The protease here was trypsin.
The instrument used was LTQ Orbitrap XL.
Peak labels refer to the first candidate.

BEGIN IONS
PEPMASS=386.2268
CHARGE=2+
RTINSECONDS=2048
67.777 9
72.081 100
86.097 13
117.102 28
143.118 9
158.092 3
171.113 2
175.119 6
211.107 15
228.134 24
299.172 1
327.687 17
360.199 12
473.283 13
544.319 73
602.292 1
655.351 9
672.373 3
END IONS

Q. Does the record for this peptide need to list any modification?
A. No, nothing to report.

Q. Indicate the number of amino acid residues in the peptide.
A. Number of residues: 7.

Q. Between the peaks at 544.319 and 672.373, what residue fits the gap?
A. The gap is 128.054, which matches glutamine (Q), residue mass 128.059.

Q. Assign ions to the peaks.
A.
175.12 → y1
360.20 → y3
473.28 → y4
544.32 → y5
672.37 → y6
228.13 → b2
299.17 → b3
158.09 → y1-NH3
655.35 → y6-NH3
211.11 → b2-NH3
72.08 → imm. V
86.10 → imm. L/I

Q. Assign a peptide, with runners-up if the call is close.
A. VQAIANR
Certainty: secure, 99%